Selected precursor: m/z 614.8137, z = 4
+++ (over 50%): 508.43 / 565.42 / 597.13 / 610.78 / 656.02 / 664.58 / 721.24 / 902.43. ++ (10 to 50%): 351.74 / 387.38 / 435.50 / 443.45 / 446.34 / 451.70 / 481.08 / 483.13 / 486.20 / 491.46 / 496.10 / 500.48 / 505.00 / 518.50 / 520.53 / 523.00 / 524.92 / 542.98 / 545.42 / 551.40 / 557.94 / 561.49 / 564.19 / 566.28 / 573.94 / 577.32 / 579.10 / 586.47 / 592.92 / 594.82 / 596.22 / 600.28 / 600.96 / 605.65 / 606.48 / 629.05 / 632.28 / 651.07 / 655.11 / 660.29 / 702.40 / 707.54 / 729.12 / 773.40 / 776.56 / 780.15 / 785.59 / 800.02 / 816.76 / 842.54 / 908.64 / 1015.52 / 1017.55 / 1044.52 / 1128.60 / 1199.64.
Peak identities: {"y5": 702.40, "y5(2+)": 351.74, "y7 +EA": 902.43, "y7(2+)": 451.70, "y8 +I": 1015.52, "y8(2+)": 508.43, "y9 +L": 1128.60, "y10 +A": 1199.64, "y11(2+) +Q": 664.58, "y13(2+) +EL": 785.59, "b4": 545.42, "b5 +D": 660.29, "b6(2+) or y6(2+)": 387.38, "y4 or b9(2+)": 565.42, "y12(2+) or b12(2+)": 721.24, "y6 or b6": 773.40, "y14(2+) or b14(2+)": 842.54}
Sequence: RMEKDLNELQALIEAHFENR (99%)
Calculated mass: 2455.2278 Da
Bonds covered: 9 of 19
Protein's organism: Pogona vitticeps
Observed mass: 2455.226 Da

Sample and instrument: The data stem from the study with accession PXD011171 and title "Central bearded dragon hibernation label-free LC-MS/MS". The specimen is from Pogona vitticeps. Proteolysis was carried out with trypsin. Spectra from Orbitrap Fusion Lumos. Low-resolution MS/MS; allow 0.5 m/z on fragment masses.